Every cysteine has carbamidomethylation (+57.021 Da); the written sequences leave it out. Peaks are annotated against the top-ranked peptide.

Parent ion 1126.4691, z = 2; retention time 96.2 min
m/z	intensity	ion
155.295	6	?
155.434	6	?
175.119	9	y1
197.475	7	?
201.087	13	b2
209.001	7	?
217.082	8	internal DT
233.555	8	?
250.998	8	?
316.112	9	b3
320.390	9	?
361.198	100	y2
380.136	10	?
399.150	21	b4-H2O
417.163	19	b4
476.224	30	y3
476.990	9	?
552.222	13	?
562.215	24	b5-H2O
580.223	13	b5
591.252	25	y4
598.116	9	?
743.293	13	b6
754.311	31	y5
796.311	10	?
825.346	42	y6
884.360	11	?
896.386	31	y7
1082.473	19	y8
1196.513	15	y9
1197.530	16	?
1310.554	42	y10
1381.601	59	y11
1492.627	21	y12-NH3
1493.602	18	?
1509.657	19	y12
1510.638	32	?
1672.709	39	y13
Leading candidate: AEDTYYQANNWAAYDDWR
P(correct): 99%
Close rivals: none found
Share of listed intensity explained: 77% | Precursor neutral mass: 2250.924 Da

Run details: The sample: organism: bacterioplankton community (unclassified bacteria); material: seawater, 0.2-3 µm filter fraction (free-living bacteria); setting: coastal North Sea, 1 m depth, spring phytoplankton bloom; time: sampling day 7; time of day: 9 pm (late); fraction: gel slice 19. Protein digestion was performed with trypsin. These are HCD spectra acquired on Q Exactive.